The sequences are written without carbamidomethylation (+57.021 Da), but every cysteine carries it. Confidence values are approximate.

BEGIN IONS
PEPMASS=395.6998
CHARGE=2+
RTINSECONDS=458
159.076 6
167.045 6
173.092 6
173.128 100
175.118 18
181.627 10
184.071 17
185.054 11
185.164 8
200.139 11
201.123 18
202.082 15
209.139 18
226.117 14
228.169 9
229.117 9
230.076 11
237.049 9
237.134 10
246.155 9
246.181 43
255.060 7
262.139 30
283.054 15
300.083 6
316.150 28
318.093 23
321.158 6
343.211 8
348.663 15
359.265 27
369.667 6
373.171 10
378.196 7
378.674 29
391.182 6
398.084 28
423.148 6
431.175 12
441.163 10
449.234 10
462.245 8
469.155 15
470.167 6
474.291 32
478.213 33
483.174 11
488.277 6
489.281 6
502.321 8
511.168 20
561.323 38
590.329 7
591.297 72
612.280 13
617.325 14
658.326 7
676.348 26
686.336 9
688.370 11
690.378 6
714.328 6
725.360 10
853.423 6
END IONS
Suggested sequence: NDSDLVK 98%
Formula: C32H55N9O14
Theoretical neutral mass: 789.3868 Da
Precursor mass error: -2.3 ppm
Matched intensity: 20%
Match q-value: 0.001
Protein's organism: Saccharomyces cerevisiae
Neutral mass: 789.385 Da
Order not shown by the fragments: V6-K7
Peak assignments: {"202.082": "a2+", "228.169": "y2-H2O+", "230.076": "b2+", "246.181": "y2+", "300.083": "b3-NH3+", "359.265": "y3+", "474.291": "y4+", "561.323": "y5+", "676.348": "y6+"}

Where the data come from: Sample: Saccharomyces cerevisiae. Sample details: strain: BY4741; material: isolated vacuoles; genotype: vps35 deletion; time: stationary phase. Protease: trypsin. Spectra were acquired by HCD fragmentation; the instrument was Orbitrap Eclipse.